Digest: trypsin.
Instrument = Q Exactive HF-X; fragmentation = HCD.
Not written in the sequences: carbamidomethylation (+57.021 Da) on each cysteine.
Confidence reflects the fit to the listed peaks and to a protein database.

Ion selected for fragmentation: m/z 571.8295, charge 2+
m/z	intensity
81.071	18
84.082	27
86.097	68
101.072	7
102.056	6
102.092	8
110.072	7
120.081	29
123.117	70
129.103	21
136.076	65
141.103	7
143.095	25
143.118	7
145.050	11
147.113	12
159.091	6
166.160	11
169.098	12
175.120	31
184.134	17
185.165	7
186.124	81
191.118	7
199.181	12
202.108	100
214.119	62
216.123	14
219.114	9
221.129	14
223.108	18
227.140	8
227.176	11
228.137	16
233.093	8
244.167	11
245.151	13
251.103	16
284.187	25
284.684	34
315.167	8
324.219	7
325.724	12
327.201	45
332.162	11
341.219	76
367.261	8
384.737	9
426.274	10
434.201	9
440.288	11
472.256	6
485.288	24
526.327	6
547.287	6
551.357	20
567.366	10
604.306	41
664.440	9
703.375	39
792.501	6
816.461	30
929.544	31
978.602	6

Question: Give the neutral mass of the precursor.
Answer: 1141.644 Da, from (m/z − 1.00728) × 2.

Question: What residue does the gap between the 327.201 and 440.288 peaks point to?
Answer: Subtraction gives 113.087, which matches the residue mass of leucine or isoleucine (L/I) (113.084).

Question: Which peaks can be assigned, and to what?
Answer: 175.120: y1, 434.201: y4, 547.287: y5, 604.306: y6, 703.375: y7, 816.461: y8, 929.544: y9, 214.119: b2, 327.201: b3, 440.288: b4, 186.124: a2, 315.167: internal GLSG, 86.097: L/I immonium

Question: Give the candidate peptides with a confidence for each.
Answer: NVLLVGLSGDR, 0.99

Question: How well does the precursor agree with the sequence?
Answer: The deviation from the calculated m/z of 571.8300 is -0.9 ppm.

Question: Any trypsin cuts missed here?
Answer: Zero.